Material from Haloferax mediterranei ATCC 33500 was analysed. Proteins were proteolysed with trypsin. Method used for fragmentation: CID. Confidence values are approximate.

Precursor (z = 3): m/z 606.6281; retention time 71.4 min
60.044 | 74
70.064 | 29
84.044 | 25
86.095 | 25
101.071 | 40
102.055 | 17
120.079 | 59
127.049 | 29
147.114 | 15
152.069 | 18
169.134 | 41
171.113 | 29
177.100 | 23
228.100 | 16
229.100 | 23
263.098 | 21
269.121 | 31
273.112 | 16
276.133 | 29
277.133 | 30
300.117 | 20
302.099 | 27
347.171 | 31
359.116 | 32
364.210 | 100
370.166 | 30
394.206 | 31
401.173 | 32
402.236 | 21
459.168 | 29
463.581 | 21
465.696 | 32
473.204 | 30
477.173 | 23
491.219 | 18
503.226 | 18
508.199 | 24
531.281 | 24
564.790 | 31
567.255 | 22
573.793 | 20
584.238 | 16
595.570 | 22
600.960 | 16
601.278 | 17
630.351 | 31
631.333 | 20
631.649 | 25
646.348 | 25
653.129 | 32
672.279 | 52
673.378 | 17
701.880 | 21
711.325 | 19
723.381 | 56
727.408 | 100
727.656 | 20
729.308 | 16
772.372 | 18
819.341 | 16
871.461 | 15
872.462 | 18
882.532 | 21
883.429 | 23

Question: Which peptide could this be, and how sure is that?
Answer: N(deam)GEGIEAFQGSPVENLR (confidence 98%)

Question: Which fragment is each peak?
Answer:
  402.236 y3
  531.281 y4
  630.351 y5
  727.408 y6
  364.210 y6 2+
  871.461 y8
  573.793 y10 2+
  302.099 b3
  359.116 b4
  672.279 b7
  819.341 b8
  564.790 y10-H2O 2+
  600.960 parent-NH3 3+
  347.171 int AFQ
  370.166 int QGSP
  60.044 S immonium
  70.064 P immonium
  84.044 E-H2O immonium
  86.095 L/I immonium
  101.071 Q immonium
  102.055 E immonium
  120.079 F immonium

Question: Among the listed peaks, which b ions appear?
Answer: b3, b4, b7 and b8.

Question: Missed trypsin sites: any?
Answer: Zero missed sites.

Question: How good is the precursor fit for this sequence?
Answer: The theoretical m/z is 606.6270, which gives an error of +1.8 ppm.

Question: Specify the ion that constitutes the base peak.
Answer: The ion observed at m/z 727.408 is y6. It represents the last 6 residues (PVENLR), charge 1+.